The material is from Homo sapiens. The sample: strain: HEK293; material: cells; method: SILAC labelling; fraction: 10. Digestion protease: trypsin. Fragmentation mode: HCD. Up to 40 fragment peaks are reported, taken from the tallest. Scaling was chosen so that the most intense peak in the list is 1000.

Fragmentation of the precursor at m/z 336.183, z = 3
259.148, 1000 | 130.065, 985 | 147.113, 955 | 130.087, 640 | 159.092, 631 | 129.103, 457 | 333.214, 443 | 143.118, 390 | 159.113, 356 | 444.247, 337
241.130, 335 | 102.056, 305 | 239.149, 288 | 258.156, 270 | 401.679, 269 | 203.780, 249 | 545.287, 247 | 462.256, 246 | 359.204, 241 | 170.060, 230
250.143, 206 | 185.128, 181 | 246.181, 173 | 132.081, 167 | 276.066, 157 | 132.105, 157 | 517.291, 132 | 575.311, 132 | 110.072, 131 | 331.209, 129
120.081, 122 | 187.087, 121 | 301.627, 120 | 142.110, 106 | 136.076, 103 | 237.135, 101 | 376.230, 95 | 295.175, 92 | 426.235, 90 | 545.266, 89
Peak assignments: 147.113: y(1); 246.181: y(2); 333.214: y(3); 462.256: y(4); 258.156: b(2); 359.204: b(3); 545.287: b(4); 129.103: y(1)-H2O; 130.087: y(1)-NH3; 444.247: y(4)-H2O; 241.130: b(2)-NH3; 331.209: a(3); 517.291: a(4); 102.056: imm. E; 159.092: imm. W
Putative IDs:
1. TRTWESVK (confident, 99%)
Modified residues: none | Theoretical neutral mass: 1005.5243 Da | Share of listed intensity explained: 48% | Cleavages seen: 6 of 7 | Taxon: Homo sapiens | Neutral mass: 1005.527 Da | Order not shown by the fragments: T1-R2